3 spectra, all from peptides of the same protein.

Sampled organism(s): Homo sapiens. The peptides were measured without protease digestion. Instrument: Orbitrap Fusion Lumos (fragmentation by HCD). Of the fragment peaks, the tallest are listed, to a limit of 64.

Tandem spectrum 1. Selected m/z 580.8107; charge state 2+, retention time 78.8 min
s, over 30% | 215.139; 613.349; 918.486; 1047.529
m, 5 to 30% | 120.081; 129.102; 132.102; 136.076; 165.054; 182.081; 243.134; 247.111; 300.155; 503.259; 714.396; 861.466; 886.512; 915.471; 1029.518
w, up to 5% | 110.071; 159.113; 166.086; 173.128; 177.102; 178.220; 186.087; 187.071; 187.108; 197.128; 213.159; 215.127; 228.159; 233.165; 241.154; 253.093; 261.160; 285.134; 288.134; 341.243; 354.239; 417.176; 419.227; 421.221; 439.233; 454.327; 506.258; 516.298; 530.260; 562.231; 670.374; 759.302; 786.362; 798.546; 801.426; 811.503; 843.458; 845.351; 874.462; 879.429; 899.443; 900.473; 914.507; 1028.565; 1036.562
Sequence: IEGFTPRLPM
Confidence: very high, 99%
Alternatives: -
Identified fragments:
247.111,y2
516.298,y4
613.349,y5
714.396,y6
861.466,y7
918.486,y8
1047.529,y9
243.134,b2
300.155,b3
801.426,b7
914.507,b8
843.458,y7-H2O
900.473,y8-H2O
1029.518,y9-H2O
530.260,b5-H2O
215.139,a2
886.512,a8
187.071,int. EG
120.081,immonium F

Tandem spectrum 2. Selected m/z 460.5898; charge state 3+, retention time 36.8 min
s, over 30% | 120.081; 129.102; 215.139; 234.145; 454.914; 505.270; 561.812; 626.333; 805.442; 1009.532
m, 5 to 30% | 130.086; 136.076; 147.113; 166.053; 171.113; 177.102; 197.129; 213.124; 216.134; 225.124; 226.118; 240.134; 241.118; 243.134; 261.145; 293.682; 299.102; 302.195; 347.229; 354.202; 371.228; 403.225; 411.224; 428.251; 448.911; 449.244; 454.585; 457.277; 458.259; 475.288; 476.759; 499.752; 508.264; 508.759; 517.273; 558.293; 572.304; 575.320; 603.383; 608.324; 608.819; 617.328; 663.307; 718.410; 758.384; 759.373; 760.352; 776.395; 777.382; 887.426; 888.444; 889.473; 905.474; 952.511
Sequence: KEIGFSDKQISK
Confidence: very high, 99%
Alternatives: -
Identified fragments:
147.113,y1
234.145,y2
347.229,y3
475.288,y4
603.383,y5
302.195,y5 2+
718.410,y6
805.442,y7
403.225,y7 2+
952.511,y8
476.759,y8 2+
1009.532,y9
505.270,y9 2+
561.812,y10 2+
626.333,y11 2+
371.228,b3
428.251,b4
575.320,b5
777.382,b7
905.474,b8
517.273,b9 2+
617.328,b11 2+
129.102,y1-H2O
130.086,y1-NH3
216.134,y2-H2O
457.277,y4-H2O
458.259,y4-NH3
293.682,y5-NH3 2+
240.134,b2-H2O
241.118,b2-NH3
354.202,b3-NH3
411.224,b4-NH3
558.293,b5-NH3
759.373,b7-H2O
760.352,b7-NH3
888.444,b8-NH3
508.264,b9-H2O 2+
508.759,b9-NH3 2+
608.324,b11-H2O 2+
608.819,b11-NH3 2+
454.585,parent-H2O 3+
454.914,parent-NH3 3+
171.113,int. IG
215.139,int. EI-CO
225.124,int. EI-H2O
243.134,int. EI
120.081,immonium F

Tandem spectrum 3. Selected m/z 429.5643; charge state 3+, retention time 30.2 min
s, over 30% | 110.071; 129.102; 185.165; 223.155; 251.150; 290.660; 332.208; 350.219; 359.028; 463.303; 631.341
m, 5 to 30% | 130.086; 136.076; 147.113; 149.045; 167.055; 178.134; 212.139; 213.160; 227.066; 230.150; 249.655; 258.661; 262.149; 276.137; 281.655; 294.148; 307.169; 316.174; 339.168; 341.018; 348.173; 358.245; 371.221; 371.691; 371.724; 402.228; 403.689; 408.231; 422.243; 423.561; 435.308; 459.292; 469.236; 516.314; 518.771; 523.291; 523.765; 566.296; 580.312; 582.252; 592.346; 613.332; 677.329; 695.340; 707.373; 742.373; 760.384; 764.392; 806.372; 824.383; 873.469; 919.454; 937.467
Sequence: HIVLEDGTKM(+15.99)K
Confidence: very high, 99%
Alternatives: -
Identified fragments:
147.113,y1
294.148,y2
422.243,y3
523.291,y4
262.149,y4 2+
580.312,y5
290.660,y5 2+
695.340,y6
348.173,y6 2+
824.383,y7
937.467,y8
469.236,y8 2+
518.771,y9 2+
251.150,b2
350.219,b3
463.303,b4
592.346,b5
707.373,b6
764.392,b7
129.102,y1-H2O
130.086,y1-NH3
230.150,y2-CH4SO
276.137,y2-H2O
358.245,y3-CH4SO
459.292,y4-CH4SO
516.314,y5-CH4SO
258.661,y5-CH4SO 2+
281.655,y5-H2O 2+
631.341,y6-CH4SO
677.329,y6-H2O
316.174,y6-CH4SO 2+
339.168,y6-H2O 2+
760.384,y7-CH4SO
806.372,y7-H2O
403.689,y7-H2O 2+
873.469,y8-CH4SO
919.454,y8-H2O
332.208,b3-H2O
223.155,a2
435.308,a4
408.231,parent-CH4SO 3+
423.561,parent-H2O 3+
185.165,int. IV-CO
213.160,int. IV
110.071,immonium H

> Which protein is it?
Carbamoyl-phosphate synthase [ammonia], mitochondrial (CPS1, P31327).

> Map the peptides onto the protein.
HIVLEDGTKMK (47-57), IEGFTPRLPM (820-829), KEIGFSDKQISK (908-919).

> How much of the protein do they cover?
33 of 1500 amino acid residues (2%).